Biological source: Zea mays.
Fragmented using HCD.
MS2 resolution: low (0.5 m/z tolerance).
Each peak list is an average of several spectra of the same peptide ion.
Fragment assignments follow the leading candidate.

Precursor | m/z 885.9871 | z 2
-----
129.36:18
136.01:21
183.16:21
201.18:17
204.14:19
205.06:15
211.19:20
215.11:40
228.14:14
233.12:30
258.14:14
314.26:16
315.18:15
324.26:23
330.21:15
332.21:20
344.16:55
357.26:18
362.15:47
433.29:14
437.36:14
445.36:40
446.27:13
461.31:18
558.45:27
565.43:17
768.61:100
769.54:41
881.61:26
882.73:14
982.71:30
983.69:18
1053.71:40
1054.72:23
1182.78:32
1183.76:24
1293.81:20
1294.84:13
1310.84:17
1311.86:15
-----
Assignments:
m/z 204.14: y2 +GK
m/z 332.21: y3 +Q
m/z 445.36: y4 +L
m/z 558.45: y5 +I
m/z 768.61: y7 +PI
m/z 881.61: y8 +L
m/z 982.71: y9 +T
m/z 1053.71: y10 +A
m/z 1182.78: y11 +E
m/z 1310.84: y12 +Q
m/z 233.12: b2 +MT
m/z 362.15: b3 +E
m/z 461.31: b4 +V
m/z 314.26: y3-18
m/z 1293.81: y12-17
m/z 215.11: b2-18
m/z 344.16: b3-18
m/z 433.29: a4
m/z 446.27: y4 isotope
m/z 769.54: y7 isotope
m/z 882.73: y8 isotope
m/z 983.69: y9 isotope
m/z 1054.72: y10 isotope
m/z 1183.76: y11 isotope
m/z 1294.84: y12-17 isotope
m/z 1311.86: y12 isotope
Possible identities:
  MTEVQEATLPIILQGK: 0.99
Mods: none
Chemical formula: C78H135N19O25S
Calculated monoisotopic mass: 1769.9597 Da